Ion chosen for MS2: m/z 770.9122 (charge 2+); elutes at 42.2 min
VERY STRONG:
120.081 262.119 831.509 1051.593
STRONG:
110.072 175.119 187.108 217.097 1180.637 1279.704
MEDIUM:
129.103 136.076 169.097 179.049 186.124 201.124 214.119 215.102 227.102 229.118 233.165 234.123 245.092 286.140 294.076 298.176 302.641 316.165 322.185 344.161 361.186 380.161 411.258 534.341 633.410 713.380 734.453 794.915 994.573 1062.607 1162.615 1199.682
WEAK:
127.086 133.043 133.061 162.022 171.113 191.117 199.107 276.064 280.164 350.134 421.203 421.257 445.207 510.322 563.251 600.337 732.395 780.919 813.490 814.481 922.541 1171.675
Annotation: y1 +R = 175.119, y2 +F = 322.185, y3 +V = 421.257, y4 +L = 534.341, y5 +V = 633.410, y6 +T = 734.453, y7 +P = 831.509, y8 +Y = 994.573, y9 +G = 1051.593, y10 +E = 1180.637, y11 +V = 1279.704, b2 +FN = 262.119, b3 +V = 361.186, y7-NH3 = 814.481, y10-H2O = 1162.615, b2-NH3 = 245.092, b3-NH3 = 344.161, a2 = 234.123, internal PT-CO = 171.113, internal NV-CO = 186.124, internal PT = 199.107, internal TV = 201.124, internal NV = 214.119, internal VE = 229.118, internal PTV-H2O = 280.164, internal VEG = 286.140, internal PTV = 298.176, internal EGY = 350.134, internal PTVL = 411.258, imm F = 120.081, imm Y = 136.076
Plausible peptides:
1. FNVEGYPTVLVFR, secure
Modifications: none; Calculated monoisotopic mass: 1539.8086 Da; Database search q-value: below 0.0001; From protein: protein disulfide-isomerase (EmuJ_001002700, A0A068YG56); Location: 90-102; Taxon: Echinococcus multilocularis; Measured neutral mass: 1539.810 Da; Order not fixed by the main ion series: F1-N2

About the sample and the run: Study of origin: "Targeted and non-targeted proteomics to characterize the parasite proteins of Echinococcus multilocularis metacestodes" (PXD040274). In terms of species, the sample is from Echinococcus multilocularis. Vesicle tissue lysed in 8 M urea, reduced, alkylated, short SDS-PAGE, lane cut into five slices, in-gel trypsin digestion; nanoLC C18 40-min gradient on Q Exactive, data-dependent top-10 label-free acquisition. Sample details: material: metacestode vesicle tissue; method: nanoLC C18, Q Exactive, data-dependent label-free. Digested with trypsin. These are HCD spectra.